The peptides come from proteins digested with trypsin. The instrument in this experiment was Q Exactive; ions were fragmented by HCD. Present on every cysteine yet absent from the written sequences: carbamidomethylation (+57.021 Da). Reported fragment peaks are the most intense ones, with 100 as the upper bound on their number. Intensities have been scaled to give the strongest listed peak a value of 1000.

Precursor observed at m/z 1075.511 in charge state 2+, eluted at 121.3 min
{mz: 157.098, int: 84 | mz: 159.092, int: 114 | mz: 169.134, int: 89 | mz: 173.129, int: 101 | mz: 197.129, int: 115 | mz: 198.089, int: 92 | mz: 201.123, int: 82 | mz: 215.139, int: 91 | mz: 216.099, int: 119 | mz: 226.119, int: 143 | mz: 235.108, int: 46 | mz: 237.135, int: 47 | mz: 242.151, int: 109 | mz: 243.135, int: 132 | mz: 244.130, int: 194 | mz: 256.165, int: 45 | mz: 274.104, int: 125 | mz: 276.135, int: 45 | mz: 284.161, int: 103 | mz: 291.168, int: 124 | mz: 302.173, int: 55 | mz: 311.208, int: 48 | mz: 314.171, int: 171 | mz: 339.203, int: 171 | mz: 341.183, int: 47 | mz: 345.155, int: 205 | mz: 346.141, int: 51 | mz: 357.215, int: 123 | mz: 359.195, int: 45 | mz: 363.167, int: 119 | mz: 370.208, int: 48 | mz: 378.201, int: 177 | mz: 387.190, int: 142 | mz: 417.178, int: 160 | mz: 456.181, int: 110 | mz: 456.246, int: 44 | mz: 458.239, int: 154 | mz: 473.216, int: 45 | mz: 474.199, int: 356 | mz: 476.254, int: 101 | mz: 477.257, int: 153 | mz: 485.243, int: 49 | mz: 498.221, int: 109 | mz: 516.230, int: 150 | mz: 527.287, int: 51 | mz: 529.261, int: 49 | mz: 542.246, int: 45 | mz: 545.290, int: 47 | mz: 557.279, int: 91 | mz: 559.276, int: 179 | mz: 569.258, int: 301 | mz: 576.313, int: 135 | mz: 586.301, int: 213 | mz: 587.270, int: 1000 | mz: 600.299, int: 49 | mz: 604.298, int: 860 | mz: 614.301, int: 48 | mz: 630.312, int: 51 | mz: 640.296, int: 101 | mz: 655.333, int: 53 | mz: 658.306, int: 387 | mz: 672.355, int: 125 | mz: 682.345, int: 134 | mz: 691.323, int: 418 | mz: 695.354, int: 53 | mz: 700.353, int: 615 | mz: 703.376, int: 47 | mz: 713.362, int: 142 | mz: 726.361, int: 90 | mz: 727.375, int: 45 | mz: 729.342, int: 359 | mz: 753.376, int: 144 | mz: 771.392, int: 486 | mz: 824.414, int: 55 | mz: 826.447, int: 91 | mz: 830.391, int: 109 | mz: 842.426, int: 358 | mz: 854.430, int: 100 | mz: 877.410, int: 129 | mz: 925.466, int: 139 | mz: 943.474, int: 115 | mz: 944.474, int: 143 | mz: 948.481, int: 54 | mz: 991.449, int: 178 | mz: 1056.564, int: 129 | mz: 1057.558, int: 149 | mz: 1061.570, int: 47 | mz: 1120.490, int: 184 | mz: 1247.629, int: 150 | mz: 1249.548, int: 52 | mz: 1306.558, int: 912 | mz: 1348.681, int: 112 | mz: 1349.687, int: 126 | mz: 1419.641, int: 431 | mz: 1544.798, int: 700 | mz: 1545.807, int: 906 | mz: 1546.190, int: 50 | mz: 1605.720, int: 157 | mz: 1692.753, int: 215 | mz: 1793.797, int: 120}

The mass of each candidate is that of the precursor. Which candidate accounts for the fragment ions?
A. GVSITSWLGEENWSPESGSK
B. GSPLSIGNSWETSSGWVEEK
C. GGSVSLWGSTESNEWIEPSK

Select A (GVSITSWLGEENWSPESGSK). Count the b and y ions that match: 17 for A, 0 for B and 0 for C.

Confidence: firm, 99%
Peak labels:
ion	m/z
b2	157.10
imm(W)	159.09
b3-H2O	226.12
b3	244.13
int ESG	274.10
int SIT-H2O	284.16
y3	291.17
int SIT	302.17
b4-H2O	339.20
b4	357.22
y4	378.20
b6-H2O	527.29
b6	545.29
y6-NH3	587.27
y6	604.30
y7	691.32
b7-H2O	713.36
b8-H2O	826.45
y8	877.41
y9	991.45
y10	1120.49
y11	1249.55
y12	1306.56
y13	1419.64
y14	1605.72
y15	1692.75
y16	1793.80